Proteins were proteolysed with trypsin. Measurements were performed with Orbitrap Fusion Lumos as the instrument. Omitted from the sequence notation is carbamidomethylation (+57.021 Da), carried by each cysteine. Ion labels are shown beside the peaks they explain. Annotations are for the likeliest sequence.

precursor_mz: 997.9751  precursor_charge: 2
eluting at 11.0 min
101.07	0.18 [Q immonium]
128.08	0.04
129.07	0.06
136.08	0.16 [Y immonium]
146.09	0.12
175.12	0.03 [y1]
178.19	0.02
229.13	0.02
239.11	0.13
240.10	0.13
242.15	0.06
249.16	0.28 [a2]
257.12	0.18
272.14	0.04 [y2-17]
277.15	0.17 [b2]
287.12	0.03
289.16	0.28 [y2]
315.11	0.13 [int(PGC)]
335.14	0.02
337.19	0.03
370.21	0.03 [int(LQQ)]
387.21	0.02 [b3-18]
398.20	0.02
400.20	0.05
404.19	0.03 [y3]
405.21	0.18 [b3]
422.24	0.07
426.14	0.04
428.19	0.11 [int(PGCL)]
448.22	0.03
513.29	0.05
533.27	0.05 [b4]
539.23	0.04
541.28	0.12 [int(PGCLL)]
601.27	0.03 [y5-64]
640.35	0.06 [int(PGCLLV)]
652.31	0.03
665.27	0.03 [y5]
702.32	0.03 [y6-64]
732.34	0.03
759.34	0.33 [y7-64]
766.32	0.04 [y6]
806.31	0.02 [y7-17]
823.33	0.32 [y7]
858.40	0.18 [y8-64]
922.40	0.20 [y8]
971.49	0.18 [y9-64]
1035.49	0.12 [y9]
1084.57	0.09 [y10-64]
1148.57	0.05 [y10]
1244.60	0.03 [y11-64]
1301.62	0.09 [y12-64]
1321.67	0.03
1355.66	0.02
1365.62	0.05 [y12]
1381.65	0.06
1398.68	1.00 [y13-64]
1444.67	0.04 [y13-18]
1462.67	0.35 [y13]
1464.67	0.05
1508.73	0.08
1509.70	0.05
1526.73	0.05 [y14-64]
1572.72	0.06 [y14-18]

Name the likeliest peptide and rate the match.
YLQQPGCLLVGTNM[Oxidation]DNR - 99%

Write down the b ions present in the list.
b2, b3 and b4.